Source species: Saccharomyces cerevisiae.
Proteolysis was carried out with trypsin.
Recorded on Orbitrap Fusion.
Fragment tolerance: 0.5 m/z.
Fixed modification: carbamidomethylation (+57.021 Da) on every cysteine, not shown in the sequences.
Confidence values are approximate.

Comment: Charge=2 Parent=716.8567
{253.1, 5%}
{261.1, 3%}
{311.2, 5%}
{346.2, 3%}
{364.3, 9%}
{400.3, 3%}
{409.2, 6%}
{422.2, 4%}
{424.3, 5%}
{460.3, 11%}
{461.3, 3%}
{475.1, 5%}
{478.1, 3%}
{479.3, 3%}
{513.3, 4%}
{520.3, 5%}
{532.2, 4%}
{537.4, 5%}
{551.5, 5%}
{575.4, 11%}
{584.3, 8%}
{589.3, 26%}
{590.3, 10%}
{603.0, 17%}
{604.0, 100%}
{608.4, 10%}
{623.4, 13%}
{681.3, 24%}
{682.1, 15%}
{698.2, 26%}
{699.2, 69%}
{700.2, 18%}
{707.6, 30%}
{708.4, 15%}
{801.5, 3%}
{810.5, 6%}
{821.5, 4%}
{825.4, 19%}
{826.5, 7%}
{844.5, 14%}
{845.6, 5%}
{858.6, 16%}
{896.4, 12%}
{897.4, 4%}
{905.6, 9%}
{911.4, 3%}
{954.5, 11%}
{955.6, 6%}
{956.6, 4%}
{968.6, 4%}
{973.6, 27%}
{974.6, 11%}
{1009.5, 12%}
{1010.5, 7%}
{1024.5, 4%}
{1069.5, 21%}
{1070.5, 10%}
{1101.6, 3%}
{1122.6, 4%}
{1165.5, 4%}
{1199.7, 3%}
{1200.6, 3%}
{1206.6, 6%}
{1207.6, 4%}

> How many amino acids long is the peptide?
Residues: 12.

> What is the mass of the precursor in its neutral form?
That works out to 1431.699 Da: (m/z − 1.00728) × 2.

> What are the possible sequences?
IIHDESDTISFR
How sure: firm, 99%
Alternatives: n/a

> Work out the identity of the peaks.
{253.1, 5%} n/a
{261.1, 3%} n/a
{311.2, 5%} n/a
{346.2, 3%} b3-H2O
{364.3, 9%} b3
{400.3, 3%} n/a
{409.2, 6%} y3
{422.2, 4%} n/a
{424.3, 5%} n/a
{460.3, 11%} n/a
{461.3, 3%} n/a
{475.1, 5%} n/a
{478.1, 3%} n/a
{479.3, 3%} b4
{513.3, 4%} n/a
{520.3, 5%} n/a
{532.2, 4%} n/a
{537.4, 5%} n/a
{551.5, 5%} n/a
{575.4, 11%} n/a
{584.3, 8%} n/a
{589.3, 26%} n/a
{590.3, 10%} n/a
{603.0, 17%} n/a
{604.0, 100%} y10 2+
{608.4, 10%} b5
{623.4, 13%} y5
{681.3, 24%} n/a
{682.1, 15%} n/a
{698.2, 26%} n/a
{699.2, 69%} n/a
{700.2, 18%} n/a
{707.6, 30%} prec-H2O 2+
{708.4, 15%} n/a
{801.5, 3%} n/a
{810.5, 6%} b7
{821.5, 4%} n/a
{825.4, 19%} y7
{826.5, 7%} y7 iso1
{844.5, 14%} n/a
{845.6, 5%} n/a
{858.6, 16%} n/a
{896.4, 12%} n/a
{897.4, 4%} n/a
{905.6, 9%} n/a
{911.4, 3%} b8
{954.5, 11%} y8
{955.6, 6%} y8 iso1
{956.6, 4%} n/a
{968.6, 4%} n/a
{973.6, 27%} n/a
{974.6, 11%} n/a
{1009.5, 12%} n/a
{1010.5, 7%} n/a
{1024.5, 4%} b9
{1069.5, 21%} y9
{1070.5, 10%} y9 iso1
{1101.6, 3%} n/a
{1122.6, 4%} n/a
{1165.5, 4%} n/a
{1199.7, 3%} n/a
{1200.6, 3%} n/a
{1206.6, 6%} y10
{1207.6, 4%} y10 iso1